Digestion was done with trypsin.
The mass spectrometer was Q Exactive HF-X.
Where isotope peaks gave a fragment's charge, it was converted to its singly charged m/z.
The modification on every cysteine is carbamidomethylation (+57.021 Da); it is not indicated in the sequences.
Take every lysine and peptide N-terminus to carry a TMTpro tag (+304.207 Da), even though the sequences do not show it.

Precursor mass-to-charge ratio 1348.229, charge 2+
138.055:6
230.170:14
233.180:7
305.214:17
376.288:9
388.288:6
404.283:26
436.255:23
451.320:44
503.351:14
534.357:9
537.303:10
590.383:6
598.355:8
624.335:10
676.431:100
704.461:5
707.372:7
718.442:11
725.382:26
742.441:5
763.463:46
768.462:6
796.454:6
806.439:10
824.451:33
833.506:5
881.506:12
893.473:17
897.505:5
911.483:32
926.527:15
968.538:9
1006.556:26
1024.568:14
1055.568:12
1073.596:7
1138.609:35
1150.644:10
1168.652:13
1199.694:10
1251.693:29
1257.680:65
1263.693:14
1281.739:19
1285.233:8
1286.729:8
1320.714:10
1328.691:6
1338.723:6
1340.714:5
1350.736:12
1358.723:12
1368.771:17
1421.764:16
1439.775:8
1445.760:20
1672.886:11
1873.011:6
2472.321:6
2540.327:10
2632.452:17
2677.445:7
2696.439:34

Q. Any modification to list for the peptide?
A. Yes. Present: oxidation on M12 and oxidation on M18.

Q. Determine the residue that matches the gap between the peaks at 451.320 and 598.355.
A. Delta = 147.035; match: methionine (M) with oxidation (residue mass 147.035).

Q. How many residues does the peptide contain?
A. Residues: 19.

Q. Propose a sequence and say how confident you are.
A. VVSQYSSLLSPM[Oxidation]SVEAVM[Oxidation]K
Match confidence: very strong

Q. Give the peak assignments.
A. 305.21: cleaved tag; 376.29: a1; 404.28: b1; 451.32: y1; 503.35: b2; 534.36: y2-CH4SO; 590.38: b3; 598.36: y2; 704.46: y4-CH4SO; 718.44: b4; 768.46: y4; 833.51: y5-CH4SO; 881.51: b5; 897.51: y5; 968.54: b6; 1055.57: b7; 1150.64: b8-H2O; 1168.65: b8; 1263.69: y9-CH4SO; 1281.74: b9; 1350.74: y10-CH4SO; 1368.77: b10

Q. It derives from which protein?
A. T-complex protein 1 subunit delta (CCT4, A0A9F2R656), residues 179 to 197.

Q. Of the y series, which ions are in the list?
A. y1, y2, y4 and y5.